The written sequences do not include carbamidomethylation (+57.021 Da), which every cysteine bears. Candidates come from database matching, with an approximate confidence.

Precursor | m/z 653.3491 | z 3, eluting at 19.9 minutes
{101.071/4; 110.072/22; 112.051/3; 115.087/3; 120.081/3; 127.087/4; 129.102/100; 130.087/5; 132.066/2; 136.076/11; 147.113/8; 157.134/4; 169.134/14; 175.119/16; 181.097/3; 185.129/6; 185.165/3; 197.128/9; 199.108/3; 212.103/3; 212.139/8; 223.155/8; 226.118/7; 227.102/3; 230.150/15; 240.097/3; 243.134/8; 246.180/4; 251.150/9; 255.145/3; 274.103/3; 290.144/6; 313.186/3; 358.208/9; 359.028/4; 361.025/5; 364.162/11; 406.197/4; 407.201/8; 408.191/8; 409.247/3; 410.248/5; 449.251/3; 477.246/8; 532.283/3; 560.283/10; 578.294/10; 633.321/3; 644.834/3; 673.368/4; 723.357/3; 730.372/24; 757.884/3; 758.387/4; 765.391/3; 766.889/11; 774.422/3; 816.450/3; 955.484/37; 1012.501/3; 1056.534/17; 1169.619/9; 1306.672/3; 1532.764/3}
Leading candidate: TKPVPEHLTPQPTLEDR
Assignment confidence: confident
PTMs: none | Formula: C86H140N24O28 | Calculated monoisotopic mass: 1957.0269 Da | Matched intensity: 44% | Bonds covered: 10 of 16 | Residues the ladder does not order: T1-K2, P3-V4, P5-E6, P10-Q11, T13-E15
Fragment matches: immonium Q at 101.071 | immonium H at 110.072 | y1 at 175.119 | b2-H2O at 212.139 | b2 at 230.150 | y2 at 290.144 | internal PEH at 364.162 | b4-NH3 at 409.247 | internal HLTP at 449.251 | internal PEHL at 477.246 | internal PVPEH at 560.283 | internal PEHLT at 578.294 | y5 at 633.321 | y11-H2O++ at 644.834 | internal PVPEHL at 673.368 | y6 at 730.372 | y13-H2O++ at 757.884 | y13-H2O++ iso1 at 758.387 | y13++ at 766.889 | y8 at 955.484 | y9 at 1056.534 | y10 at 1169.619 | y11 at 1306.672 | y13 at 1532.764

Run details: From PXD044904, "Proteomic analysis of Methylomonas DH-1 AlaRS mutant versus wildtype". Source species: Methylomonas sp. Sample conditions: strain: DH-1; material: cells; medium: nitrate mineral salts medium with 20% methane. The digestion used trypsin. The measurements used Q Exactive Plus as the mass spectrometer and HCD for fragmentation.